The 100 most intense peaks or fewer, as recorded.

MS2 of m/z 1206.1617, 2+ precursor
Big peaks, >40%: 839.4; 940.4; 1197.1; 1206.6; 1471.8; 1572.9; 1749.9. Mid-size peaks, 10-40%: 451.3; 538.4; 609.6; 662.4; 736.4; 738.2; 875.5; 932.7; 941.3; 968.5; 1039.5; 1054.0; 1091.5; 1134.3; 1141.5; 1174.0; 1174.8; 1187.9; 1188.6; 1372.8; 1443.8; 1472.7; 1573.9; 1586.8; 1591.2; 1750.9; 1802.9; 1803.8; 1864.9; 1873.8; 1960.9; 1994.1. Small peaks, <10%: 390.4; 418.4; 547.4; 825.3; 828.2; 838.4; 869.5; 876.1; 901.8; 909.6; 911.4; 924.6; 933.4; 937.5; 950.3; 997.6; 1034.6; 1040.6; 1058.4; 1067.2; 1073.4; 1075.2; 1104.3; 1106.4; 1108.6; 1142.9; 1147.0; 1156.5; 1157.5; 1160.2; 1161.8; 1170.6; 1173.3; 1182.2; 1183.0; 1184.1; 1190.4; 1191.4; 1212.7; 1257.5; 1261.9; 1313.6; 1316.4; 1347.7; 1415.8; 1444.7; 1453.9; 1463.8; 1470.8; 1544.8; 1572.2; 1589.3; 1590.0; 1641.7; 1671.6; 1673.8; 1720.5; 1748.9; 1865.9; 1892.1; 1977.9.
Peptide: [TMTpro]-LEDYDK[TMTpro]AETEASK[TMTpro]
Confidence: 99%
Close rivals: nothing close
Calculated monoisotopic mass: 2410.3049 Da
Precursor error: +1.6 ppm
Intensity explained: 64%
Cleavages seen: 12 of 12
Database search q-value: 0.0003
Precursor neutral mass: 2410.309 Da
Residues the ladder does not order: none
Fragment assignments: b1 418.4, y1 451.3, y2 538.4, b2 547.4, y3 609.6, b3 662.4, y8^2 736.4, b4 825.3, y5 839.4, y10^2 875.5, b5 940.4, b5+i 941.3, y6 968.5, y12^2 997.6, y7 1039.5, y7+i 1040.6, precursor-H2O^2 1197.1, b6 1372.8, a7 1415.8, b7 1443.8, b7+i 1444.7, y8-H2O 1453.9, y8 1471.8, y8+i 1472.7, a8 1544.8, b8 1572.9, b8+i 1573.9, y9 1586.8, b9 1673.8, y10 1749.9, y10+i 1750.9, b10 1802.9, b10+i 1803.8, y11 1864.9, y11+i 1865.9, b11 1873.8, b12 1960.9, y12 1994.1

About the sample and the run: The sample derives from Homo sapiens. Sample details: strain: neuroblastoma cell line expressing inducible ALK-BirA*; material: cells; extract: streptavidin pull-down of biotinylated proteins. The enzyme used for digestion was trypsin. Tandem mass spectra were obtained on Orbitrap Fusion Lumos by means of CID fragmentation. Fragment tolerance: 0.5 m/z.